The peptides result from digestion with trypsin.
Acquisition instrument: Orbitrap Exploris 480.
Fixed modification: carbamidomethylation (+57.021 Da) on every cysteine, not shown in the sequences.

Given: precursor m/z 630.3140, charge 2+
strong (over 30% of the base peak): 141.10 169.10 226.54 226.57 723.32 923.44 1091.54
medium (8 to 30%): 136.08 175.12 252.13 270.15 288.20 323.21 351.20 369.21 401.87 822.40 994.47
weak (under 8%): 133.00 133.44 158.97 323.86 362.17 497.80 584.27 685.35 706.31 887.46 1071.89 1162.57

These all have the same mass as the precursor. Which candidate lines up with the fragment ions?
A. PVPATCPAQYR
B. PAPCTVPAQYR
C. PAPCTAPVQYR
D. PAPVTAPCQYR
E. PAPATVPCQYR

Select E (PAPATVPCQYR). Per candidate, the matched b and y ions number 2 for A, 5 for B, 5 for C, 7 for D and 9 for E.

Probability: 0.99
Annotation: 723.32 (y5), 141.10 (a2), 169.10 (b2), 923.44 (y7), 1091.54 (y9), 994.47 (y8), 270.15 (int. PAT), 252.13 (int. PAT-H2O), 175.12 (y1), 822.40 (y6), 136.08 (immonium Y), 1162.57 (y10), 706.31 (y5-NH3), 362.17 (y5^2)